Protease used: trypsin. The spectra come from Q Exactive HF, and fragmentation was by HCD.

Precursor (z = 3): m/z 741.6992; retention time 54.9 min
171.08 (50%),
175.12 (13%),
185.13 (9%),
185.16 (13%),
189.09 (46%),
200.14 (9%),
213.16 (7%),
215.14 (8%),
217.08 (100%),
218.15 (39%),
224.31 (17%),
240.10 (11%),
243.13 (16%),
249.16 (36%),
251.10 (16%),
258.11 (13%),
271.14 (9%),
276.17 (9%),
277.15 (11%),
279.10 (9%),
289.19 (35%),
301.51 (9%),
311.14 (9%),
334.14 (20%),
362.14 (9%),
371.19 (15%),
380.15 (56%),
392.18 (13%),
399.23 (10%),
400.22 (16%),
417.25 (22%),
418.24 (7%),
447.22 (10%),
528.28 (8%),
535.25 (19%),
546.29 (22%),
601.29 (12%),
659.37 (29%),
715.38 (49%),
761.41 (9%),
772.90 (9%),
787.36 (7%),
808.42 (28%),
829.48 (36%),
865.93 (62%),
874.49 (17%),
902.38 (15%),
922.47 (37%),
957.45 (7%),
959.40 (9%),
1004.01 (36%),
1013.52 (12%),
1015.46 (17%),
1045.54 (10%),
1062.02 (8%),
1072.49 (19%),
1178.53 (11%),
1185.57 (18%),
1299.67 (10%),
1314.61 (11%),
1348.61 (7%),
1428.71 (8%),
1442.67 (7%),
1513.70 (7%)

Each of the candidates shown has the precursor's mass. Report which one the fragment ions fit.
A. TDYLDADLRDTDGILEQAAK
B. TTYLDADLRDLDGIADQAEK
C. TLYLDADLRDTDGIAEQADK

A, i.e. TDYLDADLRDTDGILEQAAK.

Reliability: 99%
What each peak is:
a2 189.09
y2-H2O 200.14
int(LE-CO) 215.14
b2 217.08
y2 218.15
int(EQ-H2O) 240.10
int(LE) 243.13
int(YL-CO) 249.16
int(DY-CO) 251.10
int(EQ) 258.11
int(QAA) 271.14
int(YL) 277.15
int(DY) 279.10
y3 289.19
b3-H2O 362.14
int(LEQ) 371.19
b3 380.15
int(DYL) 392.18
y4-H2O 399.23
y4-NH3 400.22
y4 417.25
y5-H2O 528.28
y5 546.29
y6 659.37
y13^2 715.38
y14^2 772.90
y15^2 808.42
y8 829.48
y16^2 865.93
y17^2 922.47
y18^2 1004.01
y10 1045.54
b10 1178.53